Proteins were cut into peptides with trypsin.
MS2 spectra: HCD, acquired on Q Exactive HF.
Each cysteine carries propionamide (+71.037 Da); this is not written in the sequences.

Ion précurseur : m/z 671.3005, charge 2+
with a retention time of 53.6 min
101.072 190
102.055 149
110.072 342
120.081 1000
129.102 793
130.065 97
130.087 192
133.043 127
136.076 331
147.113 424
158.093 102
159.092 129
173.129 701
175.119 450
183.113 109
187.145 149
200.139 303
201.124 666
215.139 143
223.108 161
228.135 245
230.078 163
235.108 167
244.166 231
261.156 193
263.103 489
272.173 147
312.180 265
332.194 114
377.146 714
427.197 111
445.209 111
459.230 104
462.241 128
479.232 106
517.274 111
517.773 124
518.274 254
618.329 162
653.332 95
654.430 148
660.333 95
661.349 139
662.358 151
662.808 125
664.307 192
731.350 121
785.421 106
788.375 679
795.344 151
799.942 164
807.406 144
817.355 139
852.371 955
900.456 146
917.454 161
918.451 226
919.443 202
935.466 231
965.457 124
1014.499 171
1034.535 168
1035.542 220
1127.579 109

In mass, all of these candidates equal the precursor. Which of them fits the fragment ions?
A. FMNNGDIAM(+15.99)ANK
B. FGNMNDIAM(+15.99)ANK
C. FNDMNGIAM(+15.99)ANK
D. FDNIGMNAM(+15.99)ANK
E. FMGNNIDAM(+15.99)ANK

Option D. Matched b and y fragment ions: 4 for A, 4 for B, 6 for C, 10 for D and 4 for E.

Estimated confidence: 0.99
Matched peaks: imm F (120.081); y8 (852.371); y1-18 (129.102); b3 (377.146); y8-64 (788.375); b2 (263.103); y1 (147.113); y2 (261.156); y6 (664.307); y1-17 (130.087); a2 (235.108); y7 (795.344); y9 (965.457); y7-64 (731.350); y3 (332.194); y4 (479.232)